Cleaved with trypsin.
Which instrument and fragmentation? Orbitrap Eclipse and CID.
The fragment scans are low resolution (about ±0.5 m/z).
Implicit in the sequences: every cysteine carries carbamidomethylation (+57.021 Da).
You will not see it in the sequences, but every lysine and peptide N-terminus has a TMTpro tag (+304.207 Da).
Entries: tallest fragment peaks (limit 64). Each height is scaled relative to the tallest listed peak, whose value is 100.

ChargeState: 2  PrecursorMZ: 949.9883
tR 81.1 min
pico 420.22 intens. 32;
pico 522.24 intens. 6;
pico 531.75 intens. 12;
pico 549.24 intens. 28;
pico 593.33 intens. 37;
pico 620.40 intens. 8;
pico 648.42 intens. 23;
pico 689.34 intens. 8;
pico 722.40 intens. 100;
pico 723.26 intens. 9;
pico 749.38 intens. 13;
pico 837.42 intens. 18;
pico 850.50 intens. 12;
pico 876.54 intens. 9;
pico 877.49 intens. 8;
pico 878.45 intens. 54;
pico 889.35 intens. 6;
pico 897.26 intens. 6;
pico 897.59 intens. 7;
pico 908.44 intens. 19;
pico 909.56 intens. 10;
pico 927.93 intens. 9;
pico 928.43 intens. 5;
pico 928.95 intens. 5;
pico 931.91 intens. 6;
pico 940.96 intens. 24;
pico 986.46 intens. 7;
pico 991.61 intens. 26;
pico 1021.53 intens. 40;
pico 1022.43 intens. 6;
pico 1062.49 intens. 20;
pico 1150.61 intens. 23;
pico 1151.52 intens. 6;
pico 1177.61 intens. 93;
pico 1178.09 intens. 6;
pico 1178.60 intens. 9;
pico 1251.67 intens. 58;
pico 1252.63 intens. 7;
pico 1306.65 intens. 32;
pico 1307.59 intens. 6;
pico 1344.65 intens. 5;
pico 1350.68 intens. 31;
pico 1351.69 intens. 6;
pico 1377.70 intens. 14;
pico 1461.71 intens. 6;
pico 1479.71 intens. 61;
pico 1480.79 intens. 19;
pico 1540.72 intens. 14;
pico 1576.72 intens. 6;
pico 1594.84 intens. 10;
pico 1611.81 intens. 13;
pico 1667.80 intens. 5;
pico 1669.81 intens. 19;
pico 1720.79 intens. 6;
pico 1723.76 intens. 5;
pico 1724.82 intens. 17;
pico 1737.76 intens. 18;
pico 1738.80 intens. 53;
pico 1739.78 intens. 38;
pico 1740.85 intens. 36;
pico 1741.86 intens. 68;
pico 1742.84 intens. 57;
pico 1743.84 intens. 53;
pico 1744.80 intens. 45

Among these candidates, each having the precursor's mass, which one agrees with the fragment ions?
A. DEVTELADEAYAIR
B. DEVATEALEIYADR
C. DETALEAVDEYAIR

DEVTELADEAYAIR (A). Totals of matched b and y ions: 23 for A, 7 for B and 10 for C.

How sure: 0.99
Interpreted peaks: 522.24: y(4), 593.33: y(5), 722.40: y(6), 837.42: y(7), 908.44: y(8), 1021.53: y(9), 1150.61: y(10), 1251.67: y(11), 1350.68: y(12), 1479.71: y(13), 420.22: b(1), 549.24: b(2), 648.42: b(3), 749.38: b(4), 878.45: b(5), 991.61: b(6), 1062.49: b(7), 1177.61: b(8), 1306.65: b(9), 1377.70: b(10), 1540.72: b(11), 1611.81: b(12), 1724.82: b(13), 1461.71: y(13)-H2O, 620.40: a(3), 850.50: a(5), 940.96: precursor-H2O²⁺, 723.26: y(6) M+1, 909.56: y(8) M+1, 1022.43: y(9) M+1, 1151.52: y(10) M+1, 1252.63: y(11) M+1, 1307.59: b(9) M+1, 1351.69: y(12) M+1, 1480.79: y(13) M+1